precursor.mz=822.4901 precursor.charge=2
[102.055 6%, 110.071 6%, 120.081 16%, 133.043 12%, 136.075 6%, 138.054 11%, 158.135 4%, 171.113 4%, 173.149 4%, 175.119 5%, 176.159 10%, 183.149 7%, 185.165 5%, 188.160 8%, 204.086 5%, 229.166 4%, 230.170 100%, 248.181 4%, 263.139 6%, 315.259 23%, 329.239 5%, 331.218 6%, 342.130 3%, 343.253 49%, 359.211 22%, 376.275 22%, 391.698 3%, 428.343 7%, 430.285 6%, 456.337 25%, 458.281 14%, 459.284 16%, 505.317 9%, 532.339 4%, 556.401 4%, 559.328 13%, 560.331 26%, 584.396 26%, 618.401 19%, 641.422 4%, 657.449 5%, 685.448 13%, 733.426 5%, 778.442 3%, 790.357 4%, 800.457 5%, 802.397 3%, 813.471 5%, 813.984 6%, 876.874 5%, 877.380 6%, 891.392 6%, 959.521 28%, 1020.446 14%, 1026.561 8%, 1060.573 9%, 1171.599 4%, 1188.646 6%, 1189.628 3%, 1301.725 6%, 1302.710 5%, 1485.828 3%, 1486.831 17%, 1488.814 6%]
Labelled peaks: 376.275 is y1 +K[TMT6plex], 505.317 is y2 +E, 618.401 is y3 +L, 733.426 is y4 +D, 959.521 is y6 +PE, 1060.573 is y7 +T, 343.253 is b1 +[TMT6plex]-L, 456.337 is b2 +I, 584.396 is b3 +Q, 685.448 is b4 +T, 1026.561 is b7 +PED, 1171.599 is y8-NH3, 315.259 is a1, 428.343 is a2, 556.401 is a3, 657.449 is a4, 813.471 is precursor-H2O^2, 342.130 is internal-PED, 102.055 is imm. E, 230.170 is cleaved tag
Possible identities:
  [TMT6plex]-LIQTPEDLEK[TMT6plex] (good, 90%)
Elemental formula: C68[13C]8H128N14[15N]2O23
Cleavages seen: 8 of 9
Precursor neutral mass: 1642.966 Da
Stretches of unproven order: P5-E6

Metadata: Source species: Equus caballus. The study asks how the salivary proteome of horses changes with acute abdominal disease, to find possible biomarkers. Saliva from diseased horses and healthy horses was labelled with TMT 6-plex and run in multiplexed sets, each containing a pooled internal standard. Conditions of this sample: material: saliva; mixed conditions: acute abdominal disease and healthy horses with pooled internal standard. Enzyme: trypsin. MS instrument: Q Exactive Plus.